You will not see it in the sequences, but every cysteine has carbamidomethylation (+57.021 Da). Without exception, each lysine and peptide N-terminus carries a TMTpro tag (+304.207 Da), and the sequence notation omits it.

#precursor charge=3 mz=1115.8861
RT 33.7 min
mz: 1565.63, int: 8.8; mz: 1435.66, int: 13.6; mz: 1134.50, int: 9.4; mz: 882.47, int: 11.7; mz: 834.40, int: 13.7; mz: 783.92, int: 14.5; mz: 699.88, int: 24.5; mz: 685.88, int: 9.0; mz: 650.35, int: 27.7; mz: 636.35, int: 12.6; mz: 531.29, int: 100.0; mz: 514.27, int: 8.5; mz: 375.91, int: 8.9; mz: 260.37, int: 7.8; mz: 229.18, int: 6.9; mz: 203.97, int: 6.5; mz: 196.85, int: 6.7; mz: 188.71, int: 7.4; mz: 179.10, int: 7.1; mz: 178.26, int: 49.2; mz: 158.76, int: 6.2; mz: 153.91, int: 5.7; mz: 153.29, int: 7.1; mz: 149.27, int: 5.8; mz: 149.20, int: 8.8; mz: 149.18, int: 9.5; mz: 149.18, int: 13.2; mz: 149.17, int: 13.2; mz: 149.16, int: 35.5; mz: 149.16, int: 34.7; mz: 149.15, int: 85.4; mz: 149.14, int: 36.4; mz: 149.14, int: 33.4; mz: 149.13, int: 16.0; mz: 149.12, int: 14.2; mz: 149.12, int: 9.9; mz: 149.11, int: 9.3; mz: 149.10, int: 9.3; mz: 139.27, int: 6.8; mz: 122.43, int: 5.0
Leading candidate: GKEESCVPASQETSLGQDTSDPASTR
Probability: 0.90
Mods: only the fixed ones
Calculated mass: 3344.6287 Da
Matched intensity: 31%
Backbone bonds with an ion: 7 of 25
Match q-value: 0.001
Protein match: A-kinase anchor protein 1, mitochondrial (Akap1, O08715)
Location: 347-372
Species: Mus musculus
Order not fixed by the main ion series: G1-C6, P8-A9, S10-E12, T13-L15, G16-D18, T19-D21, P22-R26
Identified fragments:
y5	531.29
y8	834.40
y11	1134.50
y14	1435.66
b6(2+)	650.35
b7(2+)	699.88
b9(2+)	783.92
y5-NH3	514.27
b11-H2O(2+)	882.47

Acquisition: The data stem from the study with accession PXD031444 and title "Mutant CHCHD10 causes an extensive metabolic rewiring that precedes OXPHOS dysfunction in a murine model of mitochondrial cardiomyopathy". Biological source: Mus musculus. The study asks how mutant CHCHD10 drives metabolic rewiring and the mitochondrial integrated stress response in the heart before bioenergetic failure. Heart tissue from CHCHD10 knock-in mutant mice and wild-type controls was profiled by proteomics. The sample: material: heart. Proteolysis: trypsin. For these measurements the instrument was Orbitrap Fusion Lumos and fragmentation was done by HCD.